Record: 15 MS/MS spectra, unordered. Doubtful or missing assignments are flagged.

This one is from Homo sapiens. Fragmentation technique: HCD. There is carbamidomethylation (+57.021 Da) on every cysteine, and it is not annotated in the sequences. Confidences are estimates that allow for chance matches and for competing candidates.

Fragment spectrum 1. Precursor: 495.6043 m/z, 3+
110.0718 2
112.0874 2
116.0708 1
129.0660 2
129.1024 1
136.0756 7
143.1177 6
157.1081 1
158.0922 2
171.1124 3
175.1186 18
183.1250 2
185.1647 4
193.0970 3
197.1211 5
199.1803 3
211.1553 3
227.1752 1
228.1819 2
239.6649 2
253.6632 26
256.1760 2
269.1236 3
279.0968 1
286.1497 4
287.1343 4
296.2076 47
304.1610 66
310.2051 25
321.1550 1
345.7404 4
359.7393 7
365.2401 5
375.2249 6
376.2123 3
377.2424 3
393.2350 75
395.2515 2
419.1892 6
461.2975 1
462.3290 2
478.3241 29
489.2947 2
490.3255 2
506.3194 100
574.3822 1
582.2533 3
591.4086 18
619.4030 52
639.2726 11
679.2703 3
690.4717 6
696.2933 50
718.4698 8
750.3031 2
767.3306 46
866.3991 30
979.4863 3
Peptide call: RVHLIVAGGYDER
Est. probability: 99%
Share of listed intensity explained: 89%
Cleavages seen: 11 of 12
Protein: Alpha-1,3/1,6-mannosyltransferase ALG2 (ALG2, Q9H553)
Fragment ions:
b4: 506.3194
b3: 393.2350
y2: 304.1610
b5: 619.4030
y6: 696.2933
y7: 767.3306
y8: 866.3991
a4: 478.3241
b4++: 253.6632
b5++: 310.2051
y1: 175.1186
a5: 591.4086
y5: 639.2726
b6: 718.4698
imm. Y: 136.0756
b6++: 359.7393
y3: 419.1892
b3-H2O: 375.2249
a6: 690.4717
internal VA-CO: 143.1177
a3: 365.2401
b3++: 197.1211
y2-NH3: 287.1343
y2-H2O: 286.1497
internal LI-CO: 199.1803
internal VA: 171.1124
y4: 582.2533
b3-NH3: 376.2123
y6-NH3: 679.2703
y9: 979.4863
imm. R-NH3: 112.0874
b2: 256.1760
imm. H: 110.0718
y1-NH3: 158.0922
a2: 228.1819
b4-NH3: 489.2947
internal AG: 129.0660
y7-NH3: 750.3031
internal LI: 227.1752
internal YD: 279.0968
y1-H2O: 157.1081

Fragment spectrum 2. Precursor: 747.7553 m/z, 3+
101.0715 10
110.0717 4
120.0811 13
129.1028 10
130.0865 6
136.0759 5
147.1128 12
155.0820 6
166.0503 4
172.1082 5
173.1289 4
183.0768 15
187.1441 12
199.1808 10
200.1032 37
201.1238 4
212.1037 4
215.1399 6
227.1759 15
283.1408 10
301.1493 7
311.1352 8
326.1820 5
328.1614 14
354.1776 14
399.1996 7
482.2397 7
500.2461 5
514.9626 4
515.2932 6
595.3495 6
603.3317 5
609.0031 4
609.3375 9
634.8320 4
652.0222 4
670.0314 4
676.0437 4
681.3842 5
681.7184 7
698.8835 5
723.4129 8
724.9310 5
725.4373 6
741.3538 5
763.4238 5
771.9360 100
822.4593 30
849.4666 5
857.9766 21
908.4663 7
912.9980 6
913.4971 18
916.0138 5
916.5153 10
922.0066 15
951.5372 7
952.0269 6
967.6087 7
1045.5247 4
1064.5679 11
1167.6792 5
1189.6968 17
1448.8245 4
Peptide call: AKAQQATPGGAAPTIFSRILDK
Est. probability: 90%
Share of listed intensity explained: 68%
Cleavages seen: 7 of 21
Protein: Adenosine 5'-monophosphoramidase HINT2 (HINT2, Q9BX68)
Fragment ions:
y15++: 771.9360
internal AQ: 200.1032
y16++: 822.4593
y17++: 857.9766
y18-NH3++: 913.4971
y10: 1189.6968
internal IL: 227.1759
y18++: 922.0066
internal AQQ: 328.1614
internal PGGAA: 354.1776
imm. F: 120.0811
internal TI-CO: 187.1441
y1: 147.1128
internal PGGA: 283.1408
internal IL-CO: 199.1808
imm. Q: 101.0715
y1-H2O: 129.1028
y14++: 723.4129
internal QAT: 301.1493
internal AQQA: 399.1996
y10++: 595.3495
internal TI: 215.1399
y1-NH3: 130.0865
y18-H2O++: 912.9980
internal PG: 155.0820
y17-NH3++: 849.4666
y15-NH3++: 763.4238
internal AQ-CO: 172.1082
internal PGG: 212.1037

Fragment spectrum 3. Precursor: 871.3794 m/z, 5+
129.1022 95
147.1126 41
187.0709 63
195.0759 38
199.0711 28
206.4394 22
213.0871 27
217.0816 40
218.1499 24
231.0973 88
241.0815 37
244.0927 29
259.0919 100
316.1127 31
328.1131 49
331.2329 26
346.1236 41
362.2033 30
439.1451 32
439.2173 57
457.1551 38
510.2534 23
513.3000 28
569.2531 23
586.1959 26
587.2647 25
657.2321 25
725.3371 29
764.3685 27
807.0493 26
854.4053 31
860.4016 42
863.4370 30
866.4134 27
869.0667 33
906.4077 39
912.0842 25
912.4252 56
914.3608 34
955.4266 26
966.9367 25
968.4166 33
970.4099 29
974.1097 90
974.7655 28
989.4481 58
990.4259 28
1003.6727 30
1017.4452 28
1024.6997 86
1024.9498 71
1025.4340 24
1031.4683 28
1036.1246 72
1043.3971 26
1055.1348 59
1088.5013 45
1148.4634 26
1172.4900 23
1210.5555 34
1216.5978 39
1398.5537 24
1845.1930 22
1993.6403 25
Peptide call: ESEEAKEEEEGGEGEEGEETKEAEEEEKKVEGAGEEQAAK
Est. probability: 90%
Share of listed intensity explained: 43%
Cleavages seen: 15 of 39
Protein: Neurofilament light polypeptide (NEFL, P07196)
Fragment ions:
y1-H2O: 129.1022
y27+++: 974.1097
y29+++: 1036.1246
y30+++: 1055.1348
y10: 989.4481
y25+++ isotope: 912.4252
b3-H2O: 328.1131
y11: 1088.5013
y9: 860.4016
y1: 147.1126
b3: 346.1236
b2: 217.0816
y12: 1216.5978
b4-H2O: 457.1551
b8-H2O: 914.3608
y24+++: 869.0667
internal EEG: 316.1127
internal EGG: 244.0927
b2-H2O: 199.0711
y16++: 866.4134
b9-H2O: 1043.3971
y22+++: 807.0493
y25+++: 912.0842
y2: 218.1499

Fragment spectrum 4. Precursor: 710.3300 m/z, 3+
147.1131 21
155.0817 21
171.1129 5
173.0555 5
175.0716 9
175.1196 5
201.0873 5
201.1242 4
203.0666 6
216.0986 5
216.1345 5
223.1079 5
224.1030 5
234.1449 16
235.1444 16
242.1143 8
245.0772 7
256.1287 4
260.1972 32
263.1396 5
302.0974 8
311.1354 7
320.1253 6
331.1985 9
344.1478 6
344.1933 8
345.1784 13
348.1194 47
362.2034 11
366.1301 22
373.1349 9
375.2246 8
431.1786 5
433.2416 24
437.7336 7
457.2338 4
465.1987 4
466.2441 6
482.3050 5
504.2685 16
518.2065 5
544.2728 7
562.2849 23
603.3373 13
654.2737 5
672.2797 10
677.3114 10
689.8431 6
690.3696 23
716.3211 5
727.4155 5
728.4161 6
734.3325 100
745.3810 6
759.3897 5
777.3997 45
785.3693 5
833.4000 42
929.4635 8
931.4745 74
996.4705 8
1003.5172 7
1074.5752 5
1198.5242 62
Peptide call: (carb)-GVMVGMGQKDSYVGDEAQSK
Est. probability: 98%
Share of listed intensity explained: 49%
Cleavages seen: 10 of 19
Fragment ions:
y7: 734.3325
y11: 1198.5242
internal DSY-H2O: 348.1194
y8: 833.4000
y4: 433.2416
y5: 562.2849
internal DSY: 366.1301
y1: 147.1131
y2: 234.1449
y3-NH3: 345.1784
y3: 362.2034
y6: 677.3114
internal GDEA: 373.1349
internal GDE: 302.0974
y9: 996.4705
y3-H2O: 344.1933
y5-H2O: 544.2728
y7-H2O: 716.3211
y2-H2O: 216.1345
internal DSYV: 465.1987

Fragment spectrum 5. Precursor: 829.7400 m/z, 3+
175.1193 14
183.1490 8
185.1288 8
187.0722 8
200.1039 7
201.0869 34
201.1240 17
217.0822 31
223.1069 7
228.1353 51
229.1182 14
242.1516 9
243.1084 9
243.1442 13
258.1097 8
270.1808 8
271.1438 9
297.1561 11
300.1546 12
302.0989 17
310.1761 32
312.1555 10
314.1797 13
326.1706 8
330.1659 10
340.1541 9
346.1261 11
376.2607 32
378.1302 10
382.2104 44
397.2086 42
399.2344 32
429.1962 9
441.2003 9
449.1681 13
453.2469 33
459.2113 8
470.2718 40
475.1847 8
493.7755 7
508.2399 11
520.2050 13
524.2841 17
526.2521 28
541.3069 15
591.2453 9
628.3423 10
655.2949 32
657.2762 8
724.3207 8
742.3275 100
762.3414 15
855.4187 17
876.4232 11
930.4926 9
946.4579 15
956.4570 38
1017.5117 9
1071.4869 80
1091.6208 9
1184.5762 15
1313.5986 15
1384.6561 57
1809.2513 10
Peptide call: (carb)-LAKTAFDEAIAELDTLSEESYK
Est. probability: 95%
Share of listed intensity explained: 55%
Cleavages seen: 12 of 21
Protein: 14-3-3 protein zeta/delta (YWHAZ, P63104)
Fragment ions:
y6: 742.3275
y9: 1071.4869
y12: 1384.6561
b2: 228.1353
y3: 397.2086
y8: 956.4570
internal EA: 201.0869
y5: 655.2949
y2: 310.1761
internal DT: 217.0822
y4: 526.2521
internal LS: 201.1240
y7: 855.4187
y11: 1313.5986
y10: 1184.5762
internal LD: 229.1182
y4-H2O: 508.2399
internal SEE: 346.1261
internal LDT-H2O: 312.1555
internal LDT: 330.1659
internal DEAI: 429.1962
internal AI: 185.1288
y6-H2O: 724.3207
internal ELDT: 459.2113

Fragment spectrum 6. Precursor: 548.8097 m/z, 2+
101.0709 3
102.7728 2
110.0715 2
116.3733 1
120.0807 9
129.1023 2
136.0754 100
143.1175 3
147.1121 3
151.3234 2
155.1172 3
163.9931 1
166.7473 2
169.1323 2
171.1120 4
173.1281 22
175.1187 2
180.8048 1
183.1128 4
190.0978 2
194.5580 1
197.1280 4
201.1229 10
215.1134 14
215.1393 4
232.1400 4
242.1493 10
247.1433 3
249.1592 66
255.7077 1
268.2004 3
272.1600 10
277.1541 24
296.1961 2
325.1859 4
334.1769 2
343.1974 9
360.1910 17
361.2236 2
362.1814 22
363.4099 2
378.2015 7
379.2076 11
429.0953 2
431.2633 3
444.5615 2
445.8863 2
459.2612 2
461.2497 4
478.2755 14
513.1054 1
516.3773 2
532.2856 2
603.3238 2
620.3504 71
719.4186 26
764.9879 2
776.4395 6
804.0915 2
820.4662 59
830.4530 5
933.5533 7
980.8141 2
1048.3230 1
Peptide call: YLTVAAVFRG
Est. probability: 99%
Share of listed intensity explained: 88%
Cleavages seen: 7 of 9
Fragment ions:
imm. Y: 136.0754
y6: 620.3504
a2: 249.1592
y8: 820.4662
y7: 719.4186
b2: 277.1541
internal TV-CO: 173.1281
y3-NH3: 362.1814
b3-H2O: 360.1910
y2-NH3: 215.1134
y4: 478.2755
y3: 379.2076
internal VAA: 242.1493
internal TVA: 272.1600
internal TV: 201.1229
imm. F: 120.0807
internal TVAA: 343.1974
y9: 933.5533
b3: 378.2015
y4-NH3: 461.2497
internal VA: 171.1120
y2: 232.1400
internal LT-H2O: 197.1280
internal LT: 215.1393
internal TV-H2O: 183.1128
internal VA-CO: 143.1175
internal VF: 247.1433
y5-NH3: 532.2856
b4-H2O: 459.2612
y6-NH3: 603.3238

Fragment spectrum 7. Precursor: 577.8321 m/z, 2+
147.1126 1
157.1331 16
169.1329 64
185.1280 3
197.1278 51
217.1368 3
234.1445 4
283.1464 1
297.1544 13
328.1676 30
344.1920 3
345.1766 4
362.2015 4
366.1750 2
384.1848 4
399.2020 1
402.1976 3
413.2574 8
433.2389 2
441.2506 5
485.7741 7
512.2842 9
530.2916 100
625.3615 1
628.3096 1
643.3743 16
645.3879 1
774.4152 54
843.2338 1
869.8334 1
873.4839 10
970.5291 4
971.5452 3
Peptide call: AIPVMIPAQSK
Est. probability: 99%
Share of listed intensity explained: 94%
Cleavages seen: 9 of 10
Protein: Coxsackievirus and adenovirus receptor (CXADR, P78310)
Fragment ions:
y5: 530.2916
internal PV-CO: 169.1329
y7: 774.4152
internal PV: 197.1278
internal PVM: 328.1676
a2: 157.1331
y6: 643.3743
internal PAQ: 297.1544
y8: 873.4839
b5: 512.2842
y9++: 485.7741
internal IPVM: 441.2506
internal PAQS: 384.1848
y2: 234.1445
y3-NH3: 345.1766
y3: 362.2015
y9: 970.5291
y3-H2O: 344.1920
b2: 185.1280
y4: 433.2389
y1: 147.1126
y6-H2O: 625.3615

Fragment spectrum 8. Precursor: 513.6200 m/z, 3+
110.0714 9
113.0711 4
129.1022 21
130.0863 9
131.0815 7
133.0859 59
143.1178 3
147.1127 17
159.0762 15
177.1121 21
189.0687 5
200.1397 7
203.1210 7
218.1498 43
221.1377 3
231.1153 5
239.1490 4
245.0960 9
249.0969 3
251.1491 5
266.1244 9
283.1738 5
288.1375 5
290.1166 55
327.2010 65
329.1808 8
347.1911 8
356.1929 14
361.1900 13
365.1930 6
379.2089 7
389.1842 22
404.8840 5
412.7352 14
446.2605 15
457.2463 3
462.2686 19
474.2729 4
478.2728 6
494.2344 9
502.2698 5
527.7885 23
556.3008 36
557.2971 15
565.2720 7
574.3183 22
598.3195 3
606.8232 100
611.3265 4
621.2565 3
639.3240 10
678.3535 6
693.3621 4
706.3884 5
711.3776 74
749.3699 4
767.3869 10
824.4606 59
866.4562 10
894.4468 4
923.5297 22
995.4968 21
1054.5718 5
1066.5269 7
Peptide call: (ac)-KRTGMVIHQVEAK
Est. probability: 98%
Share of listed intensity explained: 70%
Cleavages seen: 11 of 12
Fragment ions:
y11++: 606.8232
y6: 711.3776
y7: 824.4606
internal TGM: 290.1166
y2: 218.1498
y10++: 556.3008
y9++: 527.7885
internal TGMV: 389.1842
y5: 574.3183
y8: 923.5297
y1-H2O: 129.1022
y8++: 462.2686
y1: 147.1127
y4: 446.2605
internal TG: 159.0762
y5-NH3: 557.2971
y6++: 356.1929
y7++: 412.7352
internal HQVE: 494.2344
y1-NH3: 130.0863
internal HQ: 266.1244
imm. H: 110.0714
y3-H2O: 329.1808
y3: 347.1911
internal MV-CO: 203.1210
y2-H2O: 200.1397
internal TG-CO: 131.0815
internal IHQ: 379.2089
internal HQV: 365.1930
y11+++: 404.8840
internal GM: 189.0687
internal GMV: 288.1375
y9: 1054.5718
internal MV: 231.1153
internal IH: 251.1491
y6-H2O: 693.3621
a1: 143.1178

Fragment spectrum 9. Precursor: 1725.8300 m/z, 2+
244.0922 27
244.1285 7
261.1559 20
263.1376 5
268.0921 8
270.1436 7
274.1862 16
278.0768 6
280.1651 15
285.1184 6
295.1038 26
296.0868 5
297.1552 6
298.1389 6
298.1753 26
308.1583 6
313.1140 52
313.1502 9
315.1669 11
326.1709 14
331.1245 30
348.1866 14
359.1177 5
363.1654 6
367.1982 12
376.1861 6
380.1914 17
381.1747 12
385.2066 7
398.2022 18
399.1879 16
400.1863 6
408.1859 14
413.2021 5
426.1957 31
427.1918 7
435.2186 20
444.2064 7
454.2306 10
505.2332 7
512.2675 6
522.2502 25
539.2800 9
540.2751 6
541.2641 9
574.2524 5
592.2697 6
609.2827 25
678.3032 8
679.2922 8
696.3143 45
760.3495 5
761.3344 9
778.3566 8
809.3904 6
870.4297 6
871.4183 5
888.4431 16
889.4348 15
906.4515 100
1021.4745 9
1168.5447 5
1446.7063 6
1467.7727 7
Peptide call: FNAGAM(ox)ENWGLVTYRENSLLFDPLSSSSSNK
Est. probability: 90%
Share of listed intensity explained: 56%
Cleavages seen: 10 of 30
Protein: Aminopeptidase N (ANPEP, P15144)
Fragment ions:
y9: 906.4515
internal ENS-H2O: 313.1140
y7: 696.3143
internal ENS: 331.1245
internal PLS: 298.1753
y6: 609.2827
y5: 522.2502
y4: 435.2186
y2: 261.1559
y9-H2O: 888.4431
internal PLS-H2O: 280.1651
internal DPL: 326.1709
y3: 348.1866
internal NSL: 315.1669
y10: 1021.4745
y7-H2O: 678.3032
y7-NH3: 679.2922
internal PLSS: 385.2066
internal ENSL: 444.2064
y2-NH3: 244.1285
internal LFD: 376.1861
y8: 809.3904
internal NSL-H2O: 297.1552
y11: 1168.5447
internal DPLS: 413.2021

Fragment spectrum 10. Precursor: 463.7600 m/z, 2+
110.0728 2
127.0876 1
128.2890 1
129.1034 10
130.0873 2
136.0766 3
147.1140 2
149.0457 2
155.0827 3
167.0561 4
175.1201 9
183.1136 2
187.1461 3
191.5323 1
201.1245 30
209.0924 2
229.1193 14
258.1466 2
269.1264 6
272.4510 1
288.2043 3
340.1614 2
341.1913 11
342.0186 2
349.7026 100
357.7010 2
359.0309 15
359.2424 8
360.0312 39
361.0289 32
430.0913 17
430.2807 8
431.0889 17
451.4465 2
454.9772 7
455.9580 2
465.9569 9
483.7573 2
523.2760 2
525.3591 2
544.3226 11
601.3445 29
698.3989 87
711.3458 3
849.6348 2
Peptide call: VEPGNAAIR
Est. probability: 99%
Share of listed intensity explained: 63%
Cleavages seen: 7 of 8
Protein: Hydroxyacylglutathione hydrolase, mitochondrial (HAGH, Q16775)
Fragment ions:
y7++: 349.7026
y7: 698.3989
a2: 201.1245
y6: 601.3445
b2: 229.1193
y7-NH3++: 341.1913
y5: 544.3226
y1: 175.1201
y4: 430.2807
y3: 359.2424
internal PGN: 269.1264
internal PG: 155.0827
y2: 288.2043
internal PGNA: 340.1614
internal PG-CO: 127.0876

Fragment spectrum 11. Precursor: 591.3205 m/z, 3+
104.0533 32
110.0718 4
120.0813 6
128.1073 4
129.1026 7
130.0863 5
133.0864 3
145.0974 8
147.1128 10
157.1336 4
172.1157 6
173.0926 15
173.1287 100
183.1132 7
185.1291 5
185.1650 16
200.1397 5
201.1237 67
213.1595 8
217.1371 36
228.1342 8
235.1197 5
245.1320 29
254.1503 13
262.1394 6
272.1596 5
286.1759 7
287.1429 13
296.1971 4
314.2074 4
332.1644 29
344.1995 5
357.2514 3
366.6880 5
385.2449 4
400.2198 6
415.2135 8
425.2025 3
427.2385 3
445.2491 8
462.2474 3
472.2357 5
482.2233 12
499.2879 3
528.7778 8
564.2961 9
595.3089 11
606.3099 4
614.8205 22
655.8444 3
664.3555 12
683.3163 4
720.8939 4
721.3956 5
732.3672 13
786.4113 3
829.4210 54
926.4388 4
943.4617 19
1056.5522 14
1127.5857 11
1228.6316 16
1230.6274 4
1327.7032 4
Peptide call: SLMLVTALNPHIGYDK
Est. probability: 99%
Share of listed intensity explained: 94%
Cleavages seen: 14 of 15
Protein: Fumarate hydratase, mitochondrial (FH, P07954)
Fragment ions:
a2: 173.1287
b2: 201.1237
y7: 829.4210
internal LM-CO: 217.1371
imm. M: 104.0533
b3: 332.1644
internal LM: 245.1320
y11++: 614.8205
y8: 943.4617
internal LV-CO: 185.1650
y11: 1228.6316
internal TA: 173.0926
y9: 1056.5522
y6: 732.3672
internal VTA-H2O: 254.1503
y4: 482.2233
y12++: 664.3555
y10: 1127.5857
y5: 595.3089
y1: 147.1128
y10++: 564.2961
internal LV: 213.1595
y7++: 415.2135
b4: 445.2491
y9++: 528.7778
internal LN: 228.1342
internal TA-CO: 145.0974
y1-H2O: 129.1026
b2-H2O: 183.1132
internal TAL: 286.1759
internal TALN: 400.2198
y2: 262.1394
internal PH: 235.1197
y6++: 366.6880
internal AL: 185.1291
internal LN-CO: 200.1397
y8++: 472.2357
y1-NH3: 130.0863
internal VTA: 272.1596
internal MLV: 344.1995
y13++ isotope: 721.3956
y13++: 720.8939
internal PHIGYD: 683.3163
internal LVTA: 385.2449
y12: 1327.7032
imm. H: 110.0718
internal LVT: 314.2074
y11-NH3++: 606.3099
internal AL-CO: 157.1336
internal LVT-H2O: 296.1971
y8-NH3: 926.4388
y12-NH3++: 655.8444
b4-H2O: 427.2385
y3: 425.2025
y14++: 786.4113
internal LNPH: 462.2474

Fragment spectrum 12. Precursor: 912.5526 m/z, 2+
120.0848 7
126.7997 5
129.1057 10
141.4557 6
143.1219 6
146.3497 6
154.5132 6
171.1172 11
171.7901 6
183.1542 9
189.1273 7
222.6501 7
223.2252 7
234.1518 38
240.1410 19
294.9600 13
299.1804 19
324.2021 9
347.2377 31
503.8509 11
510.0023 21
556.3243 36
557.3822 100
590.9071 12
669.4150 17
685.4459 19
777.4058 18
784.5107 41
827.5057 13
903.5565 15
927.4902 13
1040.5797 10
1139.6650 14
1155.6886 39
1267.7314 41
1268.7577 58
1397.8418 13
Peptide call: (ac)-KKKELEEIVQPIISK
Est. probability: 90%
Share of listed intensity explained: 21%
Cleavages seen: 5 of 14
Protein: Endoplasmic reticulum chaperone BiP (HSPA5, P11021)
Fragment ions:
y11: 1268.7577
b10: 1267.7314
p-H2O++: 903.5565
b9: 1139.6650
y14++: 827.5057
b8: 1040.5797

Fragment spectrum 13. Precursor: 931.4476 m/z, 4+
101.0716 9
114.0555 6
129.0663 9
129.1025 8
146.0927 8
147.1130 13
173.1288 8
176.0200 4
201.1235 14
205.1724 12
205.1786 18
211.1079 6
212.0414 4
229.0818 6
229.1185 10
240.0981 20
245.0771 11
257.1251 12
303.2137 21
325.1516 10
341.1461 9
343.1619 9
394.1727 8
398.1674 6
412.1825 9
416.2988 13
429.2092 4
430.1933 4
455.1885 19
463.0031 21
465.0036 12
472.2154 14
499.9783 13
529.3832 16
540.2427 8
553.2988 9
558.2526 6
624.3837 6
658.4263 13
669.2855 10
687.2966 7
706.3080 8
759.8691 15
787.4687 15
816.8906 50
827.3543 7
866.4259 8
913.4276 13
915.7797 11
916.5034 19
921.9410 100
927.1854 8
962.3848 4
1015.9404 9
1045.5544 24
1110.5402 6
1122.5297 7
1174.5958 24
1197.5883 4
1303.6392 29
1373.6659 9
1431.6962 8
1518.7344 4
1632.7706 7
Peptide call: EEQ(deam)FALALKMSEQEAREVNSQEEEEEELLRK
Est. probability: 35%
Alternative assignments: EEQFALALKMSEQ(deam)EAREVNSQEEEEEELLRK - 30%; EEQFALALKMSEQEAREVNSQEEEEEELLRK as its M+1 isotope - 25%
Protein: BRCA1-A complex subunit RAP80 (UIMC1, Q96RL1)
Fragment ions for the leading candidate:
y15-H2O++: 921.9410
y13++: 816.8906
y10: 1303.6392
y9: 1174.5958
y8: 1045.5544
y2: 303.2137
y7: 916.5034
y4: 529.3832
y6: 787.4687
y12++: 759.8691
internal EV-CO: 201.1235
y3: 416.2988
y1: 147.1130
y5: 658.4263
internal EV: 229.1185
internal EVN-H2O: 325.1516
internal EVN: 343.1619
imm. Q: 101.0716
y11: 1431.6962
y1-H2O: 129.1025
y14++: 866.4259
p-NH3++++: 927.1854
y13: 1632.7706
internal EV-H2O: 211.1079
internal EVNS: 430.1933
internal VNSQ: 429.2092
y12: 1518.7344

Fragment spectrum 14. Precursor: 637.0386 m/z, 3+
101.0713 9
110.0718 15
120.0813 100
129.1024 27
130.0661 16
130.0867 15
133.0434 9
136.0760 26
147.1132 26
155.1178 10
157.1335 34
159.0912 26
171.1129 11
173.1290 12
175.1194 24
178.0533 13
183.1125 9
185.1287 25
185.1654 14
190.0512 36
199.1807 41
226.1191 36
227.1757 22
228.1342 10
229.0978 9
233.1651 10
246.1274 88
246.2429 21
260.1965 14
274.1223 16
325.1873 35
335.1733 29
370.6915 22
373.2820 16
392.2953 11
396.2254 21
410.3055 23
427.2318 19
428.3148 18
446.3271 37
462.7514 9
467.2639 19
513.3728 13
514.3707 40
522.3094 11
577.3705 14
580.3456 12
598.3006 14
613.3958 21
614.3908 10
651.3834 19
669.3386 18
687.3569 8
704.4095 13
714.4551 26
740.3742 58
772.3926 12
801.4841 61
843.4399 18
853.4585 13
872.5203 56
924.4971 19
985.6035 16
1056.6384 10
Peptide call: CLPQVAALAIASGNGLLLK
Est. probability: 99%
Share of listed intensity explained: 41%
Cleavages seen: 12 of 18
Protein: Delta-1-pyrroline-5-carboxylate synthase (ALDH18A1, P54886)
Fragment ions:
a2: 246.1274
y8: 801.4841
b7: 740.3742
y9: 872.5203
internal PQV: 325.1873
y1-H2O: 129.1024
y1: 147.1132
y7: 714.4551
internal PQVA: 396.2254
internal PQVAA: 467.2639
b9: 924.4971
b6: 669.3386
b2: 274.1223
y10: 985.6035
y3: 373.2820
y1-NH3: 130.0867
b5: 598.3006
y2: 260.1965
b8: 853.4585
internal PQVAAL: 580.3456
y11: 1056.6384
a1: 133.0434
imm. Q: 101.0713

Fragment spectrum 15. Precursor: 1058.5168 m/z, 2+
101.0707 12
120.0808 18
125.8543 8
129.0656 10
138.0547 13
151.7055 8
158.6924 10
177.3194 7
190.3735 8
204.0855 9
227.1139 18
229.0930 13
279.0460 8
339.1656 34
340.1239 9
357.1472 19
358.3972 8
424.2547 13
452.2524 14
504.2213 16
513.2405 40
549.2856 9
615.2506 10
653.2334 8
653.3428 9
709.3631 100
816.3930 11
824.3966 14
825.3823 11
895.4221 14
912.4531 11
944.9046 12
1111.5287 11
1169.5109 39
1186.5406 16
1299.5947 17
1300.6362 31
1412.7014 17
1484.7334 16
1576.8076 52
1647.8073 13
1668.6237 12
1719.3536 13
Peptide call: NNQFQALLQYADPVSAQHA as its M+1 isotope
Est. probability: 90%
Share of listed intensity explained: 51%
Cleavages seen: 11 of 18
Protein: Polypyrimidine tract-binding protein 1 (PTBP1, P26599)
Fragment ions:
y7: 709.3631
y5: 513.2405
y11-NH3: 1169.5109
b3: 357.1472
imm. F: 120.0808
y2: 227.1139
y13: 1412.7014
b4: 504.2213
y11: 1186.5406
y8: 824.3966
y9: 895.4221
b2: 229.0930
imm. Q: 101.0707
b7: 816.3930
b8-NH3: 912.4531
b5-NH3: 615.2506
b3-NH3: 340.1239